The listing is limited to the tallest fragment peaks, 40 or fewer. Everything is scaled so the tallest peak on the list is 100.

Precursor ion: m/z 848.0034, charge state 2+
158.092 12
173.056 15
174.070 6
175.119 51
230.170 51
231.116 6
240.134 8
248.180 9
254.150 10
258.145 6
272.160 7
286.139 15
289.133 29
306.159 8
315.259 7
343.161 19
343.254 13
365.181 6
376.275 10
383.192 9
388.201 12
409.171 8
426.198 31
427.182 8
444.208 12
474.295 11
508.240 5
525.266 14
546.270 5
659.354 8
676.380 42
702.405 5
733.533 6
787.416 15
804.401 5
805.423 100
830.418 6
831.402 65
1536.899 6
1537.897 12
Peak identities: 376.28 -> y(1), 733.53 -> y(2), 343.25 -> b(1), 474.30 -> b(2), 702.41 -> b(4), 315.26 -> a(1), 230.17 -> cleaved tag
Matches:
1. [+229.1629]-LMVEMEK[+229.1629]K[+229.1629], 90%
Mods: a TMT 6/10/11-plex tag on the N-terminus, a TMT 6/10/11-plex tag on K7 and a TMT 6/10/11-plex tag on K8 | Theoretical neutral mass: 1694.0079 Da | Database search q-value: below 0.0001 | Source protein: Creatine kinase M-type (CKM, F7BR99) | Species: Equus caballus | Precursor neutral mass: 1693.992 Da

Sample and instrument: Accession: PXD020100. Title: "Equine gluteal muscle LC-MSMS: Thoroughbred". The sample material stems from Equus caballus. Recorded for this sample: strain: Thoroughbred; material: gluteus medius muscle; mixed groups: 5 RER-susceptible and 5 control horses in one TMT11 multiplex. Digestion: trypsin. Spectra from Q Exactive HF.